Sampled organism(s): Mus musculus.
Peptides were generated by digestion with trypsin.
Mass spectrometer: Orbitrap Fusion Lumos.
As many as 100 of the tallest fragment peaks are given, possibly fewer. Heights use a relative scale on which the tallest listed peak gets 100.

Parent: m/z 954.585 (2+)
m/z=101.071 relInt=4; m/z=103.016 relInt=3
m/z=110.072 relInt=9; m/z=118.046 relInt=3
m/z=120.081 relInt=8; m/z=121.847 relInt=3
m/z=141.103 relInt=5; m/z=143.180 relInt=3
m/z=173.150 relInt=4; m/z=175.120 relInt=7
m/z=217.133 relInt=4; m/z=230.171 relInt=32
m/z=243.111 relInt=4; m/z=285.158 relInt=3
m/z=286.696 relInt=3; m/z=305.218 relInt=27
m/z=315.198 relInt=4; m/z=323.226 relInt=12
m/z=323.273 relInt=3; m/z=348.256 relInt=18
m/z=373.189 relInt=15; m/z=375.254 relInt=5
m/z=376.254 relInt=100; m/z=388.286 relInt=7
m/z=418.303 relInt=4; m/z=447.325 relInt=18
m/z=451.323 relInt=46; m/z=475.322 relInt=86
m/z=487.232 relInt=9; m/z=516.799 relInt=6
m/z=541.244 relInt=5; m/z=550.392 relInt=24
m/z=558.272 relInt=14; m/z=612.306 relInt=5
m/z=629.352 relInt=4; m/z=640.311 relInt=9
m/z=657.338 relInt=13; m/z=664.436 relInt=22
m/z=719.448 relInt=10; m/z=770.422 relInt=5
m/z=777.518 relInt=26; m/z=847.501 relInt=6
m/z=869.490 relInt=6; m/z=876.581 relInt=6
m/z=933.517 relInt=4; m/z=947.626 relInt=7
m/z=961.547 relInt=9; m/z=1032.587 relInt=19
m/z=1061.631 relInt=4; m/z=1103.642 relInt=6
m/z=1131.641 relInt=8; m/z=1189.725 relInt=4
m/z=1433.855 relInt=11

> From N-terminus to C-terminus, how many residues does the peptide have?
Peptide length = 12 residues.

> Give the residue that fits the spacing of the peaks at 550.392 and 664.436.
The distance between the peaks is 114.044, which fits the residue mass of asparagine (N), 114.043.

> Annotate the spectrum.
{"101.071": "immonium Q", "120.081": "immonium F", "243.111": "internal QN", "285.158": "internal NAV", "305.218": "whole tag", "348.256": "a1", "373.189": "internal PFQ", "376.254": "b1", "447.325": "a2", "451.323": "y1", "475.322": "b2", "487.232": "internal PFQN", "550.392": "y2", "558.272": "internal PFQNA", "657.338": "internal PFQNAV", "664.436": "y3", "719.448": "b4", "777.518": "y4", "847.501": "b5", "876.581": "y5", "947.626": "y6", "961.547": "b6", "1032.587": "b7", "1131.641": "b8", "1189.725": "y8", "1433.855": "y10"}

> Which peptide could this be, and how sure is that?
- (tmtpro)-AVPFQNAVLNVK(tmtpro) [0.99]

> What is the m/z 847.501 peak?
Ion: b5. m/z: 847.501. Corresponds to the first 5 residues (AVPFQ), charge 1+.

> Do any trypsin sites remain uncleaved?
No missed cleavages.

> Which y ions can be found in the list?
y1, y2, y3, y4, y5, y6, y8 and y10.

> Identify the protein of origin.
ADP-ribosylation factor-like protein 15 (Arl15, Q8BGR6), residues 70 to 81.